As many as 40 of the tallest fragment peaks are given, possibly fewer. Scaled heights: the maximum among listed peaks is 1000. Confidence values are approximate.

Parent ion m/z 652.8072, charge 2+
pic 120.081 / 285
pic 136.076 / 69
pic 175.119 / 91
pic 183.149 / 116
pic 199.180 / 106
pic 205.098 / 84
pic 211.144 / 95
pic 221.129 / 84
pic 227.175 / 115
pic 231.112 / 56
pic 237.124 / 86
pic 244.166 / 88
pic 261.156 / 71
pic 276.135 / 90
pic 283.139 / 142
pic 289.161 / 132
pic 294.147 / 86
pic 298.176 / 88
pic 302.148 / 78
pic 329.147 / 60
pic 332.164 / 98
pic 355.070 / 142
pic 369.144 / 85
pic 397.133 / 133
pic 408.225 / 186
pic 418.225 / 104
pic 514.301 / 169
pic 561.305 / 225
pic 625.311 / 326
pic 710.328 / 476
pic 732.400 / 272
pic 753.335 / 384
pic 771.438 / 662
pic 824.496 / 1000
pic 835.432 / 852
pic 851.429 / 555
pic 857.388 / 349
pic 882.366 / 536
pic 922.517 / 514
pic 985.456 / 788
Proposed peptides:
- ATFGAFGNMFNK [90%]
Chemical formula: C60H85N15O16S | Bond coverage: 5 of 11 | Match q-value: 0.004 | Source protein: PDZ domain-containing protein (CHLRE_01g031100v5, A0A2K3E6S5) | Order taken from the database: A1-F3, G4-A5, G7-M9, N11-K12
Fragment assignments: 261.156: y2; 408.225: y3; 710.328: y6; 857.388: y7; 985.456: y9; 302.148: b3-H2O; 276.135: internal FGA; 120.081: immonium F

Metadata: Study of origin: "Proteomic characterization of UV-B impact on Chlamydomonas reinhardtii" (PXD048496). Sample species: Chlamydomonas reinhardtii. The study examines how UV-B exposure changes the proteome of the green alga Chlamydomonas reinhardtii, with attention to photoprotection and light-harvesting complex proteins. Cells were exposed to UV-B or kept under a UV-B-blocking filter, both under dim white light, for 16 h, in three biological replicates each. Recorded for this sample: material: cells, membrane-enriched pellet; treatment: UV-B; time: 16 h; medium: High Salt Medium. Digestion enzyme: trypsin. Instrument of acquisition: Q Exactive HF.